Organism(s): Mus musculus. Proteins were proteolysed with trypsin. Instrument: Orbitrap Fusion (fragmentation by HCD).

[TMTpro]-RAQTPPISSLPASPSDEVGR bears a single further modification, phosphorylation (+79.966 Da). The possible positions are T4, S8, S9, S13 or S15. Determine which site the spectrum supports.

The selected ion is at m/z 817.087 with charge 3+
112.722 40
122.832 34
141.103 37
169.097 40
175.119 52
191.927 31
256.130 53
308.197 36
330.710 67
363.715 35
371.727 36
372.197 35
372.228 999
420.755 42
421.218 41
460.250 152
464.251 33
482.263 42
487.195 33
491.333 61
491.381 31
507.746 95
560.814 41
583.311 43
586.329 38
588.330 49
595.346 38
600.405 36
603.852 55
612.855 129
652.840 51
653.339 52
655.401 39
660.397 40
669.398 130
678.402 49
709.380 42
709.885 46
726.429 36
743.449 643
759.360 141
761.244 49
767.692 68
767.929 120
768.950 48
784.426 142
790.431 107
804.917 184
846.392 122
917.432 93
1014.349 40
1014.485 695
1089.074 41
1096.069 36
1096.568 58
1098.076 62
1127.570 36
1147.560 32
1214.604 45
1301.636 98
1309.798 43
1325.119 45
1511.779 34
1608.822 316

Agreement with y16++ at 804.917, y13+ at 1301.636 and y16+ at 1608.822 is found for T4 but not for S8. Agreement with y16++ at 804.917, y13+ at 1301.636 and y16+ at 1608.822 is found for T4 but not for S9. The assignment to T4 agrees with y16++ at 804.917, y10+ at 1014.485 and y16+ at 1608.822, while the assignment to S13 does not. Result: site T4, [TMTpro]-RAQT[Phospho]PPISSLPASPSDEVGR.

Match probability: 0.99
Labelled peaks:
mz,ion
141.10,int. PA-CO
169.10,int. PA
175.12,y1+
256.13,int. PAS
308.20,int. PPI
330.71,b3++
372.23,b4-H3PO4++
420.76,b5-H3PO4++
421.22,b4++
460.25,y4+
482.26,int. PPISS
507.75,y10++
595.35,int. PPISSL
612.86,b9-H3PO4++
652.84,b9-H2O++
653.34,b9-H2O++ isotope
669.40,b10-H3PO4++
709.38,b10-H2O++
709.89,b10-H2O++ isotope
743.45,b4-H3PO4+
759.36,y7+
784.43,precursor-H3PO4+++
804.92,y16++
846.39,y8+
917.43,y9+
1014.49,y10+
1089.07,b19-H3PO4++
1127.57,y11+
1214.60,y12+
1301.64,y13+
1511.78,y15+
1608.82,y16+